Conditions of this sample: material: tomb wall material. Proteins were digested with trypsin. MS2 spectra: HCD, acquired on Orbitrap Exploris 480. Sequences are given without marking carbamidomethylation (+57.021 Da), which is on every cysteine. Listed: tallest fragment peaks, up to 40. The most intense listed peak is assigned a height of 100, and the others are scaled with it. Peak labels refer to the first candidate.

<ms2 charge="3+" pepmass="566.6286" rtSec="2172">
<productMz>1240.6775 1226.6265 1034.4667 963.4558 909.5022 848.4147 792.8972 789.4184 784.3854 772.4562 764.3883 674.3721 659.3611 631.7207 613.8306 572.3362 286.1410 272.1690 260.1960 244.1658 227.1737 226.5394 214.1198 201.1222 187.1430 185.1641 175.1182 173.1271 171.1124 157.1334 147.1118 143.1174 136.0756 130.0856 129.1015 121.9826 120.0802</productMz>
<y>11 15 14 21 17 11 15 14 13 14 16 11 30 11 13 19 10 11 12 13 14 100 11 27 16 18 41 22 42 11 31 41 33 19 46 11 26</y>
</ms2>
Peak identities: y1 +K 147.1118 | y2 +I 260.1960 | y6 572.3362 | y7 +S 659.3611 | y8 +I 772.4562 | y9 +H 909.5022 | y12 +TTD 1226.6265 | y12^2+ 613.8306 | y15^2+ +DSV 764.3883 | y16^2+ +G 792.8972 | b2 +LG 171.1124 | b3 +D 286.1410 | y1-H2O 129.1015 | y1-NH3 130.0856 | y16-NH3^2+ 784.3854 | a2 143.1174
Rank 1: LGDSVTTDHISPAGSIK
How sure: 99%
Formula: C72H120N20O27
Mass error: +0.5 ppm
Intensity explained: 44%
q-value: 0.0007
Order not fixed by the main ion series: S4-V5, T6-D8, P12-S15